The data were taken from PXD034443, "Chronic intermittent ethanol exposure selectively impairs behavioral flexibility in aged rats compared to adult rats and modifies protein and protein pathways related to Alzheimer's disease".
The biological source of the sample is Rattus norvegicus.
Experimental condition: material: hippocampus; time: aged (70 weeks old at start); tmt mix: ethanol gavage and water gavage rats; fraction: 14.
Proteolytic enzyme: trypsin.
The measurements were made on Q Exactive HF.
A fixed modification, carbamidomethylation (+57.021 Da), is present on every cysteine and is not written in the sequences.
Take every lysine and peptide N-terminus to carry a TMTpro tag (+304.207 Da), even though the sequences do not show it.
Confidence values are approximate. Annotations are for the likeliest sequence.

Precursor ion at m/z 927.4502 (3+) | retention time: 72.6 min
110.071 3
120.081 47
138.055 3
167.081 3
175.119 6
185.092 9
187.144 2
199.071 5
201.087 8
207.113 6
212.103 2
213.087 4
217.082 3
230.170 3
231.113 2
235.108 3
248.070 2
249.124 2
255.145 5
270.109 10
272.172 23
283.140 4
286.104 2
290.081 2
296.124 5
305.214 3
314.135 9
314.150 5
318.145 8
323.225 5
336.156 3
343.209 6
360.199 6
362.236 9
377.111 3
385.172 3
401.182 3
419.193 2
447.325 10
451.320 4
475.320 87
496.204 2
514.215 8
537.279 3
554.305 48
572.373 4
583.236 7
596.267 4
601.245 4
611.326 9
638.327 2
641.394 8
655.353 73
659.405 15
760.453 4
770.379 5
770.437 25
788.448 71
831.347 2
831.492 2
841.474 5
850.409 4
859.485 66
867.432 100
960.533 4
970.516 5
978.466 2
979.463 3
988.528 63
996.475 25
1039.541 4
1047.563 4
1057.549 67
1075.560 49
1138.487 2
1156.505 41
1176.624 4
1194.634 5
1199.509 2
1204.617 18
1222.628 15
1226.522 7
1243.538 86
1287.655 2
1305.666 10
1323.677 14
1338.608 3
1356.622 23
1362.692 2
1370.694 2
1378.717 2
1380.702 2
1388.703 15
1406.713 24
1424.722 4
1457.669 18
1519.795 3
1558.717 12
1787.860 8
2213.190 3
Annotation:
175.12: y1
272.17: y2
343.21: y3
554.31: y5
655.35: y6
770.38: y7
867.43: y8
996.48: y9
1156.51: y10
1243.54: y11
1356.62: y12
1457.67: y13
1558.72: y14
362.24: b1
475.32: b2
572.37: b3
659.41: b4
788.45: b5
859.49: b6
988.53: b7
1075.56: b8
1222.63: b9
1323.68: b10
1424.72: b11
255.15: y2-NH3
537.28: y5-NH3
638.33: y6-NH3
850.41: y8-NH3
978.47: y9-H2O
1138.49: y10-H2O
1226.52: y11-NH3
1338.61: y12-H2O
641.39: b4-H2O
770.44: b5-H2O
841.47: b6-H2O
970.52: b7-H2O
1057.55: b8-H2O
1204.62: b9-H2O
1305.67: b10-H2O
1406.71: b11-H2O
1519.80: b12-H2O
447.33: a2
760.45: a5
831.49: a6
960.53: a7
1047.56: a8
1194.63: a9
167.08: PS-H2O internal
185.09: PS internal
199.07: SE-H2O internal
201.09: EA internal
207.11: SF-CO internal
212.10: PN internal
213.09: PD internal
217.08: SE internal
231.11: FT-H2O internal
235.11: SF internal
248.07: SC internal
249.12: FT internal
283.14: PNA internal
290.08: CE internal
296.12: PSE-H2O internal
314.14: PSE internal
318.15: SFT-H2O internal
336.16: SFT internal
377.11: SCE internal
385.17: PSEA internal
514.22: PSEAE internal
596.27: PDTPNA internal
601.25: PSEAES internal
120.08: Imm-F
305.21: intact tag
Sequences that fit: {"GIPSEAESFTTLSCEPDTPNAPR": 0.99}
Modified residues: only the fixed ones | Elemental formula: C112[13C]7H187N29[15N]2O43S | Theoretical neutral mass: 2779.3295 Da | Precursor error: -0.3 ppm | Explained intensity: 91% | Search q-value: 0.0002 | Protein match: Fibronectin type III domain containing 3a (Fndc3a, A0A8I6AXU9) | Position in protein: 376-398 | Organism: Rattus norvegicus | Neutral mass: 2779.329 Da